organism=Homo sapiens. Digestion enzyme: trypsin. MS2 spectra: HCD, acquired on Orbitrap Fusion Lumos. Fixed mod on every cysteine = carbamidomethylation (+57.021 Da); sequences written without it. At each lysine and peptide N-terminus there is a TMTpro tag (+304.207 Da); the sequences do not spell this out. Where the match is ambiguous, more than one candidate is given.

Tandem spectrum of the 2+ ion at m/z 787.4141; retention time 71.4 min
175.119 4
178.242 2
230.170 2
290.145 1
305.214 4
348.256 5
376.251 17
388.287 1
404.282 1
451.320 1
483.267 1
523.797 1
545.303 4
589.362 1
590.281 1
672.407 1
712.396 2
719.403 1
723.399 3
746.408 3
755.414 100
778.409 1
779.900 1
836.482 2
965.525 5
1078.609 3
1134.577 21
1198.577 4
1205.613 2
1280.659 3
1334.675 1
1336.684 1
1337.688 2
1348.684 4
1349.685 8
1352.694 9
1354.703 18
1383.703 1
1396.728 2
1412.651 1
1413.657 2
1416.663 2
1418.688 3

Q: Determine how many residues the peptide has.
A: 11 residues long.

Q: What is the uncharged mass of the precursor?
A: From (m/z − 1.00728) × 2 we get 1572.814 Da.

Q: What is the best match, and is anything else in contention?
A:
* APSYLEISSM[Oxidation]R (99%)

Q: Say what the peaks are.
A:
- 175.12: y1
- 1198.58: y10
- 376.25: b1
- 723.40: b4
- 836.48: b5
- 965.53: b6
- 1078.61: b7
- 545.30: y5-64
- 1134.58: y10-64
- 348.26: a1
- 755.41: parent-64^2
- 778.41: parent-18^2
- 305.21: whole tag

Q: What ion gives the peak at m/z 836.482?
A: m/z 836.482 is b5: the first 5 residues (APSYL), charge 1+.